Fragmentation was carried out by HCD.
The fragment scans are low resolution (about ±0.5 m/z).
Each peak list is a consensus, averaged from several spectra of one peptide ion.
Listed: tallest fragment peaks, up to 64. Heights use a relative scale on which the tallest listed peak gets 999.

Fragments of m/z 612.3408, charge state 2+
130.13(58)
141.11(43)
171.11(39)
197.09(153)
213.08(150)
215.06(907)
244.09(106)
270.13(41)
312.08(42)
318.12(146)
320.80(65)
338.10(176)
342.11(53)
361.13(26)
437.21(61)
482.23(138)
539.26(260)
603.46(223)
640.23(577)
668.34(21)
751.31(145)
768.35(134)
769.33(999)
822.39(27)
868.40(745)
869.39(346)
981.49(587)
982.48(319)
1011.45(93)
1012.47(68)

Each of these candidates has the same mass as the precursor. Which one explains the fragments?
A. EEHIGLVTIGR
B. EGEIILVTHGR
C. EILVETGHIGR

It's C: EILVETGHIGR.

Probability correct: 99%
Fragment matches: 215.06 a2; 270.13 y5²⁺; 320.80 y6²⁺; 338.10 b3-H2O; 437.21 b4-H2O; 482.23 y4; 539.26 y5; 603.46 parent-H2O²⁺; 640.23 y6; 668.34 b6-NH3; 751.31 y7-H2O; 769.33 y7; 868.40 y8; 869.39 y8 iso1; 981.49 y9; 982.48 y9 iso1